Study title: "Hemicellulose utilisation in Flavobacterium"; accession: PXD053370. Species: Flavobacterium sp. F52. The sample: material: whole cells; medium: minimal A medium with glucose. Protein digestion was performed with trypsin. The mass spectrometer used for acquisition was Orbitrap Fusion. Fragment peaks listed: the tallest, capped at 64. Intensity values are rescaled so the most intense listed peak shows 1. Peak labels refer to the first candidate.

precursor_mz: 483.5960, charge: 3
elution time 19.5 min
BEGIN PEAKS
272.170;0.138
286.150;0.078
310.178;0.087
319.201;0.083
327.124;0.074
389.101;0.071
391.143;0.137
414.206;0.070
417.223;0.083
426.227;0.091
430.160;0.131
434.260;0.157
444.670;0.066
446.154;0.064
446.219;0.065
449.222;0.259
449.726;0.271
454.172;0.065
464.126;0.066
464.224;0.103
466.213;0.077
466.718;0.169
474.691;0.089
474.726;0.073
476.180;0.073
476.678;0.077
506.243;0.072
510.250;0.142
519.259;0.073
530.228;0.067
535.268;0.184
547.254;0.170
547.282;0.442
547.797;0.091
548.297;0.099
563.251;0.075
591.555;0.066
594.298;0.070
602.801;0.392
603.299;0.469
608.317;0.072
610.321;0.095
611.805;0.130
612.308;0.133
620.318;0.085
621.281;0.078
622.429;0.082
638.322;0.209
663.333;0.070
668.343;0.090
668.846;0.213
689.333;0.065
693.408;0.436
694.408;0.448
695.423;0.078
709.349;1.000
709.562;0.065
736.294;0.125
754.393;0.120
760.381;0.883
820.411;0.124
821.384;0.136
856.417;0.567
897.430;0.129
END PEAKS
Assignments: 434.260: y(4)+; 663.333: y(6)+ +ND; 760.381: y(7)+ +P; 897.430: y(8)+ +H; 449.222: y(8)++; 547.282: y(10)++ +PV; 611.805: y(11)++ +E; 668.343: y(12)++ +L; 602.801: y(11)-H2O++; 603.299: y(11)-NH3++; 449.726: y(8)++ isotope; 612.308: y(11)++ isotope
Candidates, best first: {"ILEPVHPNDVSTK": "99%"}
Modified residues: none
Mass error: -0.6 ppm
Matched intensity: 32%